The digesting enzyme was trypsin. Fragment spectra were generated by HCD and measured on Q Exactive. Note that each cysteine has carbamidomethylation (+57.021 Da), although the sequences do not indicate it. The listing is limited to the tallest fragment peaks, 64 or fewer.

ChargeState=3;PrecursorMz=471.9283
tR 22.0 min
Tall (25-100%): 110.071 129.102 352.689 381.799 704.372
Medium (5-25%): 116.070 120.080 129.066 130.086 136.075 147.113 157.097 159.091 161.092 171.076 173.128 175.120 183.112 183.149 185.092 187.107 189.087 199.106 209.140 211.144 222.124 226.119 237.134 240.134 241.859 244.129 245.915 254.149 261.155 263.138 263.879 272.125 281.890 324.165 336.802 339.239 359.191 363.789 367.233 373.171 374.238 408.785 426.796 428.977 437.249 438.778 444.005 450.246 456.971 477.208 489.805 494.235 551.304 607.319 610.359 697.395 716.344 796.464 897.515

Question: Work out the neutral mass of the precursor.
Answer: Using (m/z − 1.00728) × 3, the mass is 1412.763 Da.

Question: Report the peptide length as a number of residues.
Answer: A total of 14 residues.

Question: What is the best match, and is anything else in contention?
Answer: AGVSTTTVSHVINK
Estimated confidence: 0.99

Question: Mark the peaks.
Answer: 129.10 is y1-H2O | 110.07 is H immonium | 261.16 is y2 | 697.40 is y6 | 244.13 is y2-NH3 | 147.11 is y1 | 130.09 is y1-NH3 | 796.46 is y7 | 897.52 is y8 | 374.24 is y3 | 129.07 is b2 | 610.36 is y5

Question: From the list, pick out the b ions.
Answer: b2.

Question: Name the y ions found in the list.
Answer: y1, y2, y3, y5, y6, y7 and y8.

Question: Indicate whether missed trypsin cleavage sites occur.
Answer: No.